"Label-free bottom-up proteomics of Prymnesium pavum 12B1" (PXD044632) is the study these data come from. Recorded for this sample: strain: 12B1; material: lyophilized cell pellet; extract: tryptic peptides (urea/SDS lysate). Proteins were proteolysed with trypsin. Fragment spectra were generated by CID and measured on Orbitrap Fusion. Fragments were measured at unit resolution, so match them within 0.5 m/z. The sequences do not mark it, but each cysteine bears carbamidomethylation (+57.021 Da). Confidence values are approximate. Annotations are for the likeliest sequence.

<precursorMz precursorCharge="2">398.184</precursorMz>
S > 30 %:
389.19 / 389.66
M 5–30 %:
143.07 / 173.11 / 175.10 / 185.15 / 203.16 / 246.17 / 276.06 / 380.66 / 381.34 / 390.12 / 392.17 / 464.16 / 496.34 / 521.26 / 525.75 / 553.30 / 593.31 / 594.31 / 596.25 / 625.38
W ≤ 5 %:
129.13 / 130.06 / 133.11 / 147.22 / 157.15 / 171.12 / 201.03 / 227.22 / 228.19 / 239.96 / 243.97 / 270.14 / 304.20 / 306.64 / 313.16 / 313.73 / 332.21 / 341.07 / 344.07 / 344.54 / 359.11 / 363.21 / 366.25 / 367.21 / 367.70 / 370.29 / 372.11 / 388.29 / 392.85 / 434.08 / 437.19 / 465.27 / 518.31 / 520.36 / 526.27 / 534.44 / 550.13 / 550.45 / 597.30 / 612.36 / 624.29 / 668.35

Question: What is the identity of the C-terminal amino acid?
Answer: Arginine, written R.

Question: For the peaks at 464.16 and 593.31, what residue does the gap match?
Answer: They sit 129.15 apart, and that matches glutamate (E) (residue mass 129.04).

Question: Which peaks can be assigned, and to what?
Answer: 593.31: y5, 203.16: b2, 175.10: y1 or a2, 464.16: y4, 185.15: b2-H2O, 332.21: b3, 304.20: a3, 157.15: y1-H2O

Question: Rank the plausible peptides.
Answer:
- TTEGMTR (0.85)